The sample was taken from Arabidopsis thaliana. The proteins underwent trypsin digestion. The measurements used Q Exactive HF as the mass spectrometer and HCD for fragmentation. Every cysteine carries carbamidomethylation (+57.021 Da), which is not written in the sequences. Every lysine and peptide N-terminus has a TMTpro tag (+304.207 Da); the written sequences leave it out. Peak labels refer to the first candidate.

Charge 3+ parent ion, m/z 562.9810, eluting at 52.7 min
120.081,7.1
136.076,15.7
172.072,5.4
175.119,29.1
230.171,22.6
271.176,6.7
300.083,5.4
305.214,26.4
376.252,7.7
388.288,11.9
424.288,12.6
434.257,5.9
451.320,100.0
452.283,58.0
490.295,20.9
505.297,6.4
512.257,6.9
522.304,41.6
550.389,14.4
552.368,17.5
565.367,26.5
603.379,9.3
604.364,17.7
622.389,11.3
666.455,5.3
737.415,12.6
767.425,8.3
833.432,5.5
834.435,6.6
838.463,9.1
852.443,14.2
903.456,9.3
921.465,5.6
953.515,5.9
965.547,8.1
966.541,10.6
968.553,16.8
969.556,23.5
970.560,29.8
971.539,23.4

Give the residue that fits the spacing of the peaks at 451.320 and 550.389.
The separation is 99.069, consistent with valine (V) at residue mass 99.068.

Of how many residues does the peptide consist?
Residues: 10.

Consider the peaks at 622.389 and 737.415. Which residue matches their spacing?
Subtraction gives 115.026, which matches the residue mass of aspartate (D) (115.027).

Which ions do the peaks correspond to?
  451.320 y1 +K
  550.389 y2 +V
  452.283 b1 +F
  565.367 b2 +I
  622.389 b3 +G
  737.415 b4 +D
  852.443 b5 +D
  834.435 b5-H2O
  424.288 a1
  120.081 immonium F
  305.214 intact tag

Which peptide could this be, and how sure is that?
FIGDDNGNVK
Probability: 0.99

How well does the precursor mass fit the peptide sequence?
The calculated m/z equals 562.9817; accordingly, the error equals -1.3 ppm.

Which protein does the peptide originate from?
Glutamate synthase 1 [NADH], chloroplastic (GLT1, Q9LV03), residues 2068 to 2077 (shared; other genes: 3).

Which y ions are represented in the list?
y1 and y2.